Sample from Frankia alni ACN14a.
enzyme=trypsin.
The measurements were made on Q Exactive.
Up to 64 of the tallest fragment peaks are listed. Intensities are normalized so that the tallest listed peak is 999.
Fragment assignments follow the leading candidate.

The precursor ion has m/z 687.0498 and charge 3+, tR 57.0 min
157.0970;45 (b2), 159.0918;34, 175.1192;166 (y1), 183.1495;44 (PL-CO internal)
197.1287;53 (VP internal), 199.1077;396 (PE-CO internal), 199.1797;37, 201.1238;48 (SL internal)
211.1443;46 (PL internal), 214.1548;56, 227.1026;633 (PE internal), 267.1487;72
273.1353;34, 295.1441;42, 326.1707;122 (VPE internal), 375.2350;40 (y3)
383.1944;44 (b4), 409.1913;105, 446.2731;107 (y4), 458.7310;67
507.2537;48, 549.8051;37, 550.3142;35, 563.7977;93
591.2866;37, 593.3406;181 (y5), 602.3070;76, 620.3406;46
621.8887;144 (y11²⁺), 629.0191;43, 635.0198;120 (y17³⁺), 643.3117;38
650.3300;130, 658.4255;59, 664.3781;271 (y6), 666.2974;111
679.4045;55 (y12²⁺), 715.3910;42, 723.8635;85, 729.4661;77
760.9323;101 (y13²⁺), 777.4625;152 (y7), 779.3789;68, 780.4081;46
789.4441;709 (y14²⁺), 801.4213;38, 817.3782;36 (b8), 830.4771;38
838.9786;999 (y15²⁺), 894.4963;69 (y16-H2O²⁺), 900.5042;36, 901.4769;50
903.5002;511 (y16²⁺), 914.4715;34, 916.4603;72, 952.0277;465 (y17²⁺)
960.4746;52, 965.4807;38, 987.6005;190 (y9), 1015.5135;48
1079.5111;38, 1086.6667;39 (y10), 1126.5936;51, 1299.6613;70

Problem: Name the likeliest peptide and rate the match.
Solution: GVPEVGYDRVPLLAFASLR [99%]